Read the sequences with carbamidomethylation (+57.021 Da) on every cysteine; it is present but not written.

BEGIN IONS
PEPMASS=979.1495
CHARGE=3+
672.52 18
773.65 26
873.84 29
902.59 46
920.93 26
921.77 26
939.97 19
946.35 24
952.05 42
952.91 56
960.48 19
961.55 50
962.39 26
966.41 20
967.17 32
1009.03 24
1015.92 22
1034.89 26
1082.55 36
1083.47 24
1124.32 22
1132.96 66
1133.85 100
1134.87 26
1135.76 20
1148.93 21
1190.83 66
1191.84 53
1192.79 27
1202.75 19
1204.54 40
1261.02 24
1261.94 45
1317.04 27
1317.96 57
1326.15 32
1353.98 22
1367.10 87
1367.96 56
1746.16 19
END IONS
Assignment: TAIESGITFLDTADM(+15.99)YGPYTNEILVGK - 0.90
Monoisotopic mass: 2934.4209 Da
Error: +2.0 ppm
Share of listed intensity explained: 43%
Backbone bonds with an ion: 9 of 26
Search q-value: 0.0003
Order taken from the database: T1-I7, F9-L10, T12-M15, P18-I23, L24-V25, G26-K27
Annotated peaks: 1133.85 = y10+; 1367.10 = b25++; 1190.83 = y11+; 1132.96 = y20++; 1191.84 = y11+ M+1; 952.05 = y17++; 873.84 = b16++ or y8+; 1317.04 = y24-H2O++ or b24++; 773.65 = b8+; 1134.87 = y10+ M+1; 1261.02 = b23++; 1353.98 = y12+; 1148.93 = b11+; 672.52 = b7+

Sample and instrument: This sample is of Selaginella moellendorffii origin. The digest was prepared with trypsin. Recorded on Orbitrap Fusion Lumos. Fragment tolerance: 0.5 m/z.